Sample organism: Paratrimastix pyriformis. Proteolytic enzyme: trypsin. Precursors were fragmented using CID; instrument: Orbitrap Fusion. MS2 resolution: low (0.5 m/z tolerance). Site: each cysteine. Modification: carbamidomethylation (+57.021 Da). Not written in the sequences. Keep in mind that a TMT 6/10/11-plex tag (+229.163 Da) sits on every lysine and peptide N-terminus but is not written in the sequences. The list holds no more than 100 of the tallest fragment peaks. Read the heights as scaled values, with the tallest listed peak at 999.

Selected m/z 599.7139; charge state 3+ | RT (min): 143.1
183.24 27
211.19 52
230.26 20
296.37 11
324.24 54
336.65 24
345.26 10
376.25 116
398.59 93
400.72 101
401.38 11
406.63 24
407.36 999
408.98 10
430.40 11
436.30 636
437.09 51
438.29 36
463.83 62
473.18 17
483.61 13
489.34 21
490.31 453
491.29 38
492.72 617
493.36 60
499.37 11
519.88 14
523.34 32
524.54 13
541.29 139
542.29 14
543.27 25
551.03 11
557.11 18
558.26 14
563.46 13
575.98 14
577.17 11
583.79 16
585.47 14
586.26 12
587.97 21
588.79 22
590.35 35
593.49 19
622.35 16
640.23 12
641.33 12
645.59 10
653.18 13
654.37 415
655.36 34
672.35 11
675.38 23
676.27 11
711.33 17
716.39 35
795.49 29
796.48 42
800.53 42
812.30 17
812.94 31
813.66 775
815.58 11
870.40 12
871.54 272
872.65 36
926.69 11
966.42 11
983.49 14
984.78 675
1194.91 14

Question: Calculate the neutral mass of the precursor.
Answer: The expression (m/z − 1.00728) × 3 evaluates to 1796.120 Da.

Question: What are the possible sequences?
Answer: SLLEQALPLINK
Certainty: firm
Competing matches: none found

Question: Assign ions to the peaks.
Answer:
ion	m/z
y1	376.25
y5-H2O++	398.59
b5++	400.72
y5++	407.36
b6++	436.30
y6++	463.83
y2	490.31
y2 13C	491.29
b7++	492.72
b8++	541.29
b3	543.27
b10++	654.37
y4	716.39
y5-H2O	795.49
y5-NH3	796.48
b5	800.53
y5	813.66
b6	871.54
b6 13C	872.65
b7	984.78

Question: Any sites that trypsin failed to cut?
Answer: Zero missed sites.

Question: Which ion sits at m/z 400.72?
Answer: Identity of m/z 400.72: b5++ - the first 5 residues (SLLEQ), charge 2+.